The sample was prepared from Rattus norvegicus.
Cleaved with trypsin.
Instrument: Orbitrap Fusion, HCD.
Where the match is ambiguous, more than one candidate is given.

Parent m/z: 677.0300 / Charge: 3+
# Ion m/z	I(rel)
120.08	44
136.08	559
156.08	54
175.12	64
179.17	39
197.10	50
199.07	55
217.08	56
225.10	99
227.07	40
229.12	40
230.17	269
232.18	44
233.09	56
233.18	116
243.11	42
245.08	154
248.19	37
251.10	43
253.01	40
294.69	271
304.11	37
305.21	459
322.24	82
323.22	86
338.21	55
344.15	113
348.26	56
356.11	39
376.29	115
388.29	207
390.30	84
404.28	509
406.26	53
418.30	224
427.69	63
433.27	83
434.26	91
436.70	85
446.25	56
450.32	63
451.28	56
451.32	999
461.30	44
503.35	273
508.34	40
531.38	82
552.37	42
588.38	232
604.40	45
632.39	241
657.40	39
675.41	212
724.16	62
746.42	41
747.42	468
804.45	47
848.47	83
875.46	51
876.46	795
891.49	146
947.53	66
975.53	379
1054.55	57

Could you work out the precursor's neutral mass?
First m/z − 1.00728, then × 3: 2028.068 Da.

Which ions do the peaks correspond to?
451.32 -> y1, 588.38 -> y2, 294.69 -> y2++, 675.41 -> y3, 338.21 -> y3++, 804.45 -> y4, 891.49 -> y5, 446.25 -> y5++, 1054.55 -> y6, 404.28 -> b1, 503.35 -> b2, 632.39 -> b3, 747.42 -> b4, 876.46 -> b5, 975.53 -> b6, 657.40 -> y3-H2O, 376.29 -> a1, 604.40 -> a3, 848.47 -> a5, 947.53 -> a6, 197.10 -> SH-CO internal, 199.07 -> SE-H2O internal, 217.08 -> SE internal, 225.10 -> SH internal, 227.07 -> ED-H2O internal, 229.12 -> VE internal, 233.09 -> YS-H2O internal, 245.08 -> ED internal, 251.10 -> YS internal, 304.11 -> SES internal, 344.15 -> VED internal, 136.08 -> imm(Y), 305.21 -> whole tag

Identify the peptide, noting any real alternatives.
(tmtpro)-VVEDEVYSESHK(tmtpro)
Confidence: very strong, 99%